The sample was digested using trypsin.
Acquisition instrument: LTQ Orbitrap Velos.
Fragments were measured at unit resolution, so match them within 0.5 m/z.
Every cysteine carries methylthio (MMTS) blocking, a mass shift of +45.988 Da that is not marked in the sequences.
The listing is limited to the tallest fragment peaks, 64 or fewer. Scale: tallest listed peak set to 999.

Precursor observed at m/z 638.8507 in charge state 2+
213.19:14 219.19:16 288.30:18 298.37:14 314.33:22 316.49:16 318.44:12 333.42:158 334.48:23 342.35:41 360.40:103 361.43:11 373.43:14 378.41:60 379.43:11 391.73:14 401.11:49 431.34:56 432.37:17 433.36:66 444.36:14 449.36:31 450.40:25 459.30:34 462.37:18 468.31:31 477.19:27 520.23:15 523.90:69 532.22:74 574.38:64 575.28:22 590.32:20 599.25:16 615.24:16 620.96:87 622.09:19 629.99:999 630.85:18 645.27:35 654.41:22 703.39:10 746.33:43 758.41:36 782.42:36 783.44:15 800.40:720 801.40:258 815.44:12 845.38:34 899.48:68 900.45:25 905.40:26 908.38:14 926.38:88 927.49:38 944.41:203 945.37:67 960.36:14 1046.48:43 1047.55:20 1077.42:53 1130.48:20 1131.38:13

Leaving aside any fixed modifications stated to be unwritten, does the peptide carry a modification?
The answer is no.

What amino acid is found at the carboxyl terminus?
Lysine, i.e. K.

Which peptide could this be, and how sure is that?
1. ETFVPLKEWK (99%)

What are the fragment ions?
- precursor-H2O++, 629.99
- y6+, 800.40
- y6+ isotope, 801.40
- b8+, 944.41
- y2+, 333.42
- b3-H2O+, 360.40
- b8-H2O+, 926.38
- y8++, 523.90
- y7+, 899.48
- b8+ isotope, 945.37
- y8+, 1046.48
- y6-H2O+, 782.42
- b4-H2O+, 459.30
- b4+, 477.19
- y7+ isotope, 900.45
- y8+ isotope, 1047.55
- b3-H2O+ isotope, 361.43

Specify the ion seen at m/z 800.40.
The signal at m/z 800.40 is annotated y6+: the last 6 residues (PLKEWK), charge 1+.

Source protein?
Multifunctional fusion protein (BEMITA_LOCUS764, A0A7S5HGP2), residues 553 to 562.

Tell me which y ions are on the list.
y2, y6, y7 and y8.